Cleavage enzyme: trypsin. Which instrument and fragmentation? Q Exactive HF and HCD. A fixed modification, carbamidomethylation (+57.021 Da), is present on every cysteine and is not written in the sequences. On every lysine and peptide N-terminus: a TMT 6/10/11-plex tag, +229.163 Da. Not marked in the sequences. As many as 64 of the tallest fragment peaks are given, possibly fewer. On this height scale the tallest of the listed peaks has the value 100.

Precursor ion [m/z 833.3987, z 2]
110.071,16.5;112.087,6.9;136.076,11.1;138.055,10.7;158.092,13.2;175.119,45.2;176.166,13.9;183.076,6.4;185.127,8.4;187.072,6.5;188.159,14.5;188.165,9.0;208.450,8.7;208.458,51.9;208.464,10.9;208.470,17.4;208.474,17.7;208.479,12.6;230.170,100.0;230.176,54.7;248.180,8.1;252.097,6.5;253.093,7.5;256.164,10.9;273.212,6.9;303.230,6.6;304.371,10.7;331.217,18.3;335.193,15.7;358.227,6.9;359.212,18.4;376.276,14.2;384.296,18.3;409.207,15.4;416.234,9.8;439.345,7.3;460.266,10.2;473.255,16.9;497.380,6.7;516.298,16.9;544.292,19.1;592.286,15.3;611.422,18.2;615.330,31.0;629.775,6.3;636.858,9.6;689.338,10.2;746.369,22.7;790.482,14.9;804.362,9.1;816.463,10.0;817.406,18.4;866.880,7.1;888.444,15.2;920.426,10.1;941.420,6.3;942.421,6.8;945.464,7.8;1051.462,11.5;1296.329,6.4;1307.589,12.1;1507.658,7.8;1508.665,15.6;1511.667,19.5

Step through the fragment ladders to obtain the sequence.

Neutral precursor mass: 1664.783 Da, from m/z 833.3987 at charge 2+.

y series, C-terminal residue first, counted from water plus a proton (19.018):
y1 175.119: +156.101 = R
y? 592.286: +417.167 = residues left unassigned
y? 920.426: +328.140 = residues left unassigned
y? 1051.462: +131.036 = M
y? 1307.589: +256.127 = tentatively Q + Q
From: last y ion; to: whole peptide (MH+); difference: 358.20 = E with the terminal +229.16

Here is the b series, read from the N-terminus and starting from a proton (1.007):
b1 359.212: +358.205 = E with the terminal +229.16
b2 416.234: +57.022 = G
b3 473.255: +57.021 = G
b4 544.292: +71.037 = A
b5 615.330: +71.038 = A
b6 746.369: +131.039 = M
b7 817.406: +71.037 = A
b8 888.444: +71.038 = A
b9 945.464: +57.020 = G

b 945.464 plus y 592.286 differs from the neutral mass plus two protons by 129.05 = E

That gives EGGAAMAAGE[gap 417.167]R; these steps do not settle the rest.

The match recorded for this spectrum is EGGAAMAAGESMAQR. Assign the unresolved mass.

417.167: SMAQ, 417.168 by calculation
The whole peptide comes to 1664.781 Da, against 1664.783 measured.

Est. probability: 99%
Labelled peaks:
cleaved tag: 230.170
y1: 175.119
b5: 615.330
b6: 746.369
b4: 544.292
b1: 359.212
b7: 817.406
a1: 331.217
b3: 473.255
a4: 516.298
y5: 592.286
b8: 888.444
y1-NH3: 158.092
y14: 1307.589
y10: 1051.462
y9: 920.426
b2: 416.234
b9: 945.464
Imm-R-NH3: 112.087